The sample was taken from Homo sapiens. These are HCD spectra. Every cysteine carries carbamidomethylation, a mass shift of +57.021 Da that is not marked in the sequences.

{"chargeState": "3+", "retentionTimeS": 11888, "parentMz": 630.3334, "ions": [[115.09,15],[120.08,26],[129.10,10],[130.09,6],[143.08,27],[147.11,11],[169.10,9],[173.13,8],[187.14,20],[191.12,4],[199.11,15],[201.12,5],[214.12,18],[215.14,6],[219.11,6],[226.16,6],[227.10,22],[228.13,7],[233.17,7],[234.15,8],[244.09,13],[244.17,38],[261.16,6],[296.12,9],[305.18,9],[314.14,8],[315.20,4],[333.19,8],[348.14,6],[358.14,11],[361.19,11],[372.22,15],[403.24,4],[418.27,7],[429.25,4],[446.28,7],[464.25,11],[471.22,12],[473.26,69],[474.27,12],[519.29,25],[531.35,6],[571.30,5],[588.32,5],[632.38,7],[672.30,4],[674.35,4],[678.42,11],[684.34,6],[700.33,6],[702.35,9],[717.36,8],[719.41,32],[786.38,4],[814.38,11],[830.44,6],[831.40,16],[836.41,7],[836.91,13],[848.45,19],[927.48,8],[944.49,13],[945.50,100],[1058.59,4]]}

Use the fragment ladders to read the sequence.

The precursor at m/z 630.3334, charge 3+, has a neutral mass of 1887.978 Da.

y series (read from the C-terminus; start 19.018, water plus a proton):
y1 147.11: +128.09 = K
y2 244.17: +97.06 = P
y3 315.20: +71.03 = A
y4 372.22: +57.02 = G
y5 519.29: +147.07 = F
y6 632.38: +113.09 = L/I
y7 719.41: +87.03 = S
y8 848.45: +129.04 = E
y9 945.50: +97.05 = P
y10 1058.59: +113.09 = L/I
What remains between the final y ion and the whole peptide (MH+)? 830.40 = a gap, left open

In the b series, reading runs from the N-terminus and begins at a proton (1.007):
b2 143.08: +142.07 = perhaps A + A
b3 214.12: +71.04 = A
b4 361.19: +147.07 = F
b5 474.27: +113.08 = L/I
b6 588.32: +114.05 = N
b7 717.36: +129.04 = E
b8 831.40: +114.04 = N
b9 944.49: +113.09 = L/I

Partial sequence: [142.07 Da]AFLNENLPESLFGAPK. Each L may be isoleucine.

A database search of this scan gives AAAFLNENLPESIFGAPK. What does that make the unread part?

Gap 142.07 -> AA (142.074)
The peptide's calculated mass is 1887.973 Da.

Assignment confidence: 99%
Annotated peaks: 945.50 = y9; 473.26 = y9 2+; 244.17 = y2; 719.41 = y7; 143.08 = b2; 120.08 = F immonium; 519.29 = y5; 227.10 = int(PE); 848.45 = y8; 214.12 = b3; 831.40 = b8; 199.11 = int(PE-CO); 372.22 = y4; 115.09 = a2; 244.09 = int(NE); 944.49 = b9; 474.27 = b5; 471.22 = int(LNEN); 361.19 = b4; 147.11 = y1; 464.25 = y9-H2O 2+; 814.38 = b8-NH3; 358.14 = int(NEN); 129.10 = y1-H2O; 296.12 = int(PES-H2O); 169.10 = int(AP); 173.13 = int(SI-CO); 717.36 = b7; 314.14 = int(PES); 333.19 = a4; 632.38 = y6; 228.13 = int(LN); 233.17 = int(FL-CO); 700.33 = b7-NH3; 226.16 = y2-H2O; 219.11 = int(AF); 130.09 = y1-NH3; 830.44 = y8-H2O; 261.16 = int(FL); 201.12 = int(SI); 588.32 = b6; 315.20 = y3; 191.12 = int(AF-CO); 403.24 = int(AAFL); 1058.59 = y10